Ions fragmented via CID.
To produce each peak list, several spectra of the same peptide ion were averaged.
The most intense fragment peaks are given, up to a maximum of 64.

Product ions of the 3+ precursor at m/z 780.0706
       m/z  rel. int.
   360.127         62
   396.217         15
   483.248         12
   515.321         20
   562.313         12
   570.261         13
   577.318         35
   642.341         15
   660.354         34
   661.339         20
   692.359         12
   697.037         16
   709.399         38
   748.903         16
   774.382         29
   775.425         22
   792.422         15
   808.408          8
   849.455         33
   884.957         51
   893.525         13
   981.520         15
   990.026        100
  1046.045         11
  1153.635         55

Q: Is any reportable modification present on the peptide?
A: Affirmative: carbamidomethylation on C1.

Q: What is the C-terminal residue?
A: R, arginine.

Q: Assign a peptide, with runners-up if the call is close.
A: C[Carbamidomethyl]AQPIANSLTEPYIAGHNILR
Confidence: high, 99%
Also possible: none close

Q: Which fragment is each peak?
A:
| m/z | ion |
|---|---|
| 990.03 | y18(2+) |
| 360.13 | b3 |
| 1153.64 | y10 |
| 884.96 | y16(2+) |
| 709.40 | y6 |
| 577.32 | y10(2+) |
| 660.35 | y18(3+) |
| 774.38 | precursor-NH3(3+) |
| 515.32 | y4 |
| 748.90 | y13(2+) |
| 792.42 | y14(2+) |
| 396.22 | internal-PIAN |
| 981.52 | y18-NH3(2+) |
| 893.53 | y8 |
| 570.26 | b5 |
| 483.25 | internal-PIANS |
| 692.36 | y12(2+) |